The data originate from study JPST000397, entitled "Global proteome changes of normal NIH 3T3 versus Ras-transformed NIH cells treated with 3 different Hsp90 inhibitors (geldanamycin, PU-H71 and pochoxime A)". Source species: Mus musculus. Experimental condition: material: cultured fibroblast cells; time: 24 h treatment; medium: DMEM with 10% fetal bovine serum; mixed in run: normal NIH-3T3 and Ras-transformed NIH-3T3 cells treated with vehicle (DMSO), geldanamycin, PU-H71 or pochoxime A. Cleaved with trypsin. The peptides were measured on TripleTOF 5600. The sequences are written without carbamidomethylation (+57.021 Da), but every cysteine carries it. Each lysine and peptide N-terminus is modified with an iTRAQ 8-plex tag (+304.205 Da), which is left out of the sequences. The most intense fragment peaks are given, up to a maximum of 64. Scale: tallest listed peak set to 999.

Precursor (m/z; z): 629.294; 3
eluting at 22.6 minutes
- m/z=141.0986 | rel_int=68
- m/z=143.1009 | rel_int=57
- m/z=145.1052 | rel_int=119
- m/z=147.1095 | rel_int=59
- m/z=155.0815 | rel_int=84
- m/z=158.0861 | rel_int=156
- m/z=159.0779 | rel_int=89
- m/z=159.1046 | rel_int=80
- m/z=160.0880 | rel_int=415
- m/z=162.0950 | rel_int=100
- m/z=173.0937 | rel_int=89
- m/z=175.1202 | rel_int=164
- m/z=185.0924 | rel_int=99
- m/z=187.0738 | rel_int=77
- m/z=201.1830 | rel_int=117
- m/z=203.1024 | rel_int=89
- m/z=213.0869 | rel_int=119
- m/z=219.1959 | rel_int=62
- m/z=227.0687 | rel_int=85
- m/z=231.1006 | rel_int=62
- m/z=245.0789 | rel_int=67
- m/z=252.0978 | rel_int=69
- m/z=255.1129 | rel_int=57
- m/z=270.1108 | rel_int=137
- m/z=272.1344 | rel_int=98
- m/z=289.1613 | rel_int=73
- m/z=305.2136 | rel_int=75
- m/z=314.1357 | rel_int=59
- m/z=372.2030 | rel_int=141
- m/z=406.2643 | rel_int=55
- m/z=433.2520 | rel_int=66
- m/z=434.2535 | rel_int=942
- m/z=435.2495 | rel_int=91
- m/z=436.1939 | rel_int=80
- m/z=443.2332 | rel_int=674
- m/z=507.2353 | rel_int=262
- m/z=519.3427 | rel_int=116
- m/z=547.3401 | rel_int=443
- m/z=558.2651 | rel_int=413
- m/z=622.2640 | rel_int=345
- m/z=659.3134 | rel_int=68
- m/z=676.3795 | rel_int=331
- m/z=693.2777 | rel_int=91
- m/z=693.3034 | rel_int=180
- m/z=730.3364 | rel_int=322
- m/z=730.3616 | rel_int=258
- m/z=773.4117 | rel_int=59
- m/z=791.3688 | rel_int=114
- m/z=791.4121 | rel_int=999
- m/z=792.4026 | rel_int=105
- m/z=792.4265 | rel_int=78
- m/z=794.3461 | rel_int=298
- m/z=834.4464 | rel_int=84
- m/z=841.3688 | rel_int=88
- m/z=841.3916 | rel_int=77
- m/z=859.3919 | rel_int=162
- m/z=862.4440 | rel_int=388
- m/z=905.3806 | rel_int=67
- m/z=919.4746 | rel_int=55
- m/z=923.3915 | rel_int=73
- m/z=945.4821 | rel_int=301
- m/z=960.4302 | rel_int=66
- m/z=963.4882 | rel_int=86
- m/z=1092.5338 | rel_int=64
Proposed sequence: ELEDATETADAM[Oxidation]NR [0.99]
PTMs: oxidation on M12; Calculated monoisotopic mass: 1884.8678 Da; Intensity explained: 65%; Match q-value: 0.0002; Observed mass: 1884.860 Da; Order not fixed by the main ion series: none
Peak annotations: int(AT-H2O) = 155.0815 | int(AT) = 173.0937 | y(1) = 175.1202 | int(ED) = 245.0789 | y(2)-NH3 = 272.1344 | y(2) = 289.1613 | tag ion = 305.2136 | a(1) = 406.2643 | b(1) = 434.2535 | y(3) = 436.1939 | y(4)-CH4SO = 443.2332 | y(4) = 507.2353 | a(2) = 519.3427 | b(2) = 547.3401 | y(5)-CH4SO = 558.2651 | y(5) = 622.2640 | b(3) = 676.3795 | y(6) = 693.3034 | b(4)-H2O = 773.4117 | b(4) = 791.4121 | y(7) = 794.3461 | a(5) = 834.4464 | y(8)-CH4SO = 859.3919 | b(5) = 862.4440 | y(8)-H2O = 905.3806 | y(8) = 923.3915 | b(6)-H2O = 945.4821 | b(6) = 963.4882 | b(7) = 1092.5338